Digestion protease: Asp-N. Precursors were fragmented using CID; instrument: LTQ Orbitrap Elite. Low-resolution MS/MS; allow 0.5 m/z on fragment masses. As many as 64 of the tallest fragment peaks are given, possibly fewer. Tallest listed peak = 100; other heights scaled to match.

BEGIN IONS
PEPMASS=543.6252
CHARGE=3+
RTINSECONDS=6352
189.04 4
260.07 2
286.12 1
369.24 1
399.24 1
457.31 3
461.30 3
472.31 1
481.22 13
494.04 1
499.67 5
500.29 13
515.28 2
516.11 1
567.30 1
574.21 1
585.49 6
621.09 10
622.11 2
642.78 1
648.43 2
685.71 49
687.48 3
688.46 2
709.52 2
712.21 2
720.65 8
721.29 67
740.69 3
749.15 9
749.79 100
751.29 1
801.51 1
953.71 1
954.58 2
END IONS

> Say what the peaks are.
189.04 y2 +GL | 260.07 y3 +A | 585.49 b10++ | 621.09 b11++ +A | 685.71 b12++ +E | 457.31 b12+++ | 721.29 b13++ +A | 481.22 b13+++ | 749.79 b14++ +G | 500.29 b14+++

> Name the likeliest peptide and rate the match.
1) DDDRTRLALLAEAGL, probability 99%

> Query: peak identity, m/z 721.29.
m/z 721.29 is assigned as b13++, that is, the first 13 residues (DDDRTRLALLAEA), charge 2+.

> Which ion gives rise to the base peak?
m/z 749.79 is assigned as b14++, that is, the first 14 residues (DDDRTRLALLAEAG), charge 2+.